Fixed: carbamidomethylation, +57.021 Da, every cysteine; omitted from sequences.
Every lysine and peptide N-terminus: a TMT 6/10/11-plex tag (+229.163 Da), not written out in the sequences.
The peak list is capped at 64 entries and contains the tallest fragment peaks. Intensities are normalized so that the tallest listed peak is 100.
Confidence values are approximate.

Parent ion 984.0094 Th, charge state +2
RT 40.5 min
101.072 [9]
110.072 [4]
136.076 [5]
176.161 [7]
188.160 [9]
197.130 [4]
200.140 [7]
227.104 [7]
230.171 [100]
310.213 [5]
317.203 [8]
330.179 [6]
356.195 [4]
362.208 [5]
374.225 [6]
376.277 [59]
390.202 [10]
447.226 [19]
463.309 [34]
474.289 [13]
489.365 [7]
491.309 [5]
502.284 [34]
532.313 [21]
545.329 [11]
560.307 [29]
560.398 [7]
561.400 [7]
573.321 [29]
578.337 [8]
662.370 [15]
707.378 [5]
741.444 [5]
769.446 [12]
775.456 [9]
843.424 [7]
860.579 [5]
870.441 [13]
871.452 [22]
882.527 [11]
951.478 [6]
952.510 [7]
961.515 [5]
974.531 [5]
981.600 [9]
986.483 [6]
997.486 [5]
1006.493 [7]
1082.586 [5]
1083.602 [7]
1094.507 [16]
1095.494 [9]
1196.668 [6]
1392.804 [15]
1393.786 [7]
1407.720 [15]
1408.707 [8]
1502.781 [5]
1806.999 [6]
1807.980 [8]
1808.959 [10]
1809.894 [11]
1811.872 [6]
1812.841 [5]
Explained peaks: 376.277 y1; 491.309 y2; 662.370 y4; 775.456 y5; 961.515 y6; 1407.720 y10; 390.202 b1; 447.226 b2; 560.307 b3; 843.424 b6; 1006.493 b7; 1502.781 y11-H2O; 362.208 a1; 532.313 a3; 136.076 imm. Y; 230.171 cleaved tag
First choice: CGLPGEYWLGNDK
Confidence: 0.99
Also possible: none
Mods: only the fixed ones
Mass error: +0.9 ppm
Intensity explained: 41%
Taxon: Homo sapiens
Measured neutral mass: 1966.004 Da
Peptide ends: one end was not made by the enzyme
Order not shown by the fragments: P4-E6, G10-N11

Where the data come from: Species: Homo sapiens. Sample details: run type: fraction series; material: synovial tissue; mixed groups: rheumatoid arthritis pools and osteoarthritis pools; extract: high pH reversed-phase peptide fraction. Peptides were generated by digestion with trypsin. Spectra were acquired by HCD fragmentation; the instrument was Q Exactive.